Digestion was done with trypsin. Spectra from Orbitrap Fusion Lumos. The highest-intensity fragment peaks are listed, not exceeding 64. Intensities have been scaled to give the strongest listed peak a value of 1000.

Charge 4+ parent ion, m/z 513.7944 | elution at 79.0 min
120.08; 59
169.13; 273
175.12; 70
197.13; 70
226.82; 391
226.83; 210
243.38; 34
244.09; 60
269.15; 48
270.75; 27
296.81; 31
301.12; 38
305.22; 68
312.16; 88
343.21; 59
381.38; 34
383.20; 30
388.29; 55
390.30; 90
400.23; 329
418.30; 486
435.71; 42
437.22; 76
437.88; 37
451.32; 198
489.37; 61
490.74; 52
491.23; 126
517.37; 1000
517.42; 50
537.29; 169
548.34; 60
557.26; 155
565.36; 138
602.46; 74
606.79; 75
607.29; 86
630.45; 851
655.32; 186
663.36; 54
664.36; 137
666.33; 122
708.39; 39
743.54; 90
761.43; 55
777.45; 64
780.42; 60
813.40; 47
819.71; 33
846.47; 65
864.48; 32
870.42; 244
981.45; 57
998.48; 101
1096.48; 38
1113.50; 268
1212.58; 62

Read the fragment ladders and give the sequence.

The precursor appears at m/z 513.7944 with charge 4+; its neutral mass is 2051.148 Da.

y series from the C-terminal end, starting value H2O + H+ (19.018):
y1 175.12: +156.10 = R
y3 343.21: +168.09 = a gap that fits A + P (order open)
y4 400.23: +57.02 = G
y5 537.29: +137.06 = H
y6 666.33: +129.04 = E
y7 813.40: +147.07 = F
y8 870.42: +57.02 = G
y9 998.48: +128.06 = Q
y10 1113.50: +115.02 = D
y11 1212.58: +99.08 = V
Last y ion to MH+: 839.58 = a stretch that the mass alone does not identify

b ions, from the N-terminus, starting at a proton (1.007):
b1 418.30: +417.29 = L/I with the terminal +304.21
b2 517.37: +99.07 = V
b3 630.45: +113.08 = L/I
b4 743.54: +113.09 = L/I

Given the precursor mass, the b ion at 743.54 and the y ion at 1212.58 break bonds that are 97.04 apart: P

Combined: [TMTpro]-LVLLPVDQGFEHG[168.09]R. These steps give only the mass of each gap. L stands for leucine or isoleucine, which have the same mass.

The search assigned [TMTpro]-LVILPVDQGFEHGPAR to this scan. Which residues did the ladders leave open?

- PA: calculated 168.090, observed 168.09
The peptide's calculated mass is 2051.149 Da.

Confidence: secure, 99%
What each peak is: 175.12 [y1] | 343.21 [y3] | 400.23 [y4] | 537.29 [y5] | 269.15 [y5++] | 666.33 [y6] | 813.40 [y7] | 870.42 [y8] | 435.71 [y8++] | 998.48 [y9] | 1113.50 [y10] | 557.26 [y10++] | 1212.58 [y11] | 606.79 [y11++] | 655.32 [y12++] | 437.22 [y12+++] | 418.30 [b1] | 517.37 [b2] | 630.45 [b3] | 743.54 [b4] | 383.20 [y4-NH3] | 981.45 [y9-NH3] | 490.74 [y9-H2O++] | 491.23 [y9-NH3++] | 1096.48 [y10-NH3] | 846.47 [b13-H2O++] | 390.30 [a1] | 489.37 [a2] | 602.46 [a3] | 169.13 [int(PV-CO)] | 197.13 [int(PV)] | 244.09 [int(DQ)] | 301.12 [int(DQG)] | 312.16 [int(PVD)] | 120.08 [immonium F] | 305.22 [tag ion] | 607.29 [y11++ 13C]